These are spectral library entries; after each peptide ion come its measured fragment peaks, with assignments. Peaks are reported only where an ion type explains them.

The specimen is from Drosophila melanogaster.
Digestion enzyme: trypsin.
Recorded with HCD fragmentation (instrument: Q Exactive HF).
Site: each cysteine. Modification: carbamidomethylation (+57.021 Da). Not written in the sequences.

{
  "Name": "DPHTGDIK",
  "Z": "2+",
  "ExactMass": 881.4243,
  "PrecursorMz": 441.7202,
  "ms2": [[70.066,241,"imm. P"],[84.081,250,"imm. K-NH3"],[86.097,277,"imm. L/I"],[101.108,20,"imm. K"],[110.072,348,"imm. H"],[129.103,558,"y1-H2O"],[130.087,286,"y1-NH3"],[147.113,663,"y1"],[185.092,76,"a2"],[207.124,40,"int. PH-CO"],[235.119,372,"int. PH"],[239.115,109,"int. HT"],[242.186,106,"y2-H2O"],[260.197,999,"y2"],[274.105,59,"int. TGD"],[326.674,94,"y6-H2O++"],[332.136,57,"b3-H2O"],[335.680,157,"y6++"],[350.146,49,"b3"],[375.199,80,"y7-H2O++"],[384.207,181,"y7++"],[411.162,397,"int. HTGD"],[415.216,83,"y4-NH3"],[432.242,66,"y4"],[490.206,122,"b5-H2O"],[508.215,327,"b5"],[533.293,171,"y5"],[670.354,59,"y6"]]
}
Confidence: very high

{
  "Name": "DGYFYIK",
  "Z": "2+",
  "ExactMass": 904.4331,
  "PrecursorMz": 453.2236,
  "ms2": [[84.081,124,"imm. K-NH3"],[86.097,243,"imm. L/I"],[88.040,170,"a1"],[120.081,327,"imm. F"],[129.102,137,"y1-H2O"],[130.086,163,"y1-NH3"],[136.076,999,"imm. Y"],[145.061,137,"a2"],[147.113,320,"y1"],[173.056,66,"b2"],[193.097,80,"int. GY-CO"],[221.091,10,"int. GY"],[242.186,34,"y2-H2O"],[260.197,254,"y2"],[277.154,25,"y4-NH3++"],[283.144,160,"int. YF-CO"],[311.139,229,"int. YF"],[336.119,62,"b3"],[368.160,26,"int. GYF"],[423.260,158,"y3"],[474.202,36,"int. YFY"],[570.328,286,"y4"],[733.393,30,"y5"],[790.419,11,"y6"]]
}
Confidence: very high

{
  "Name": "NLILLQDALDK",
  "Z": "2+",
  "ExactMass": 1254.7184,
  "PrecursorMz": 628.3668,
  "ms2": [[88.040,57,"imm. D"],[101.071,36,"imm. Q"],[129.102,21,"y1-H2O"],[130.086,19,"y1-NH3"],[147.112,64,"y1"],[199.180,133,"int. LI-CO"],[200.139,999,"a2"],[227.176,78,"int. LI"],[228.134,516,"b2"],[242.149,38,"int. LQ"],[244.092,57,"int. QD"],[262.140,76,"y2"],[300.155,64,"int. DAL"],[313.223,19,"a3"],[315.129,47,"int. QDA"],[323.206,54,"b3-H2O"],[324.192,50,"b3-NH3"],[340.258,12,"int. LIL"],[341.218,434,"b3"],[355.236,13,"int. LLQ"],[357.177,37,"int. LQD"],[375.226,75,"y3"],[428.213,57,"int. LQDA"],[446.261,156,"y4"],[454.299,49,"b4"],[470.260,16,"int. LLQD"],[561.288,125,"y5"],[671.330,38,"y6-H2O"],[672.316,77,"y6-NH3"],[689.346,135,"y6"],[802.431,321,"y7"],[915.514,480,"y8"],[1028.599,303,"y9"]]
}
Confidence: very high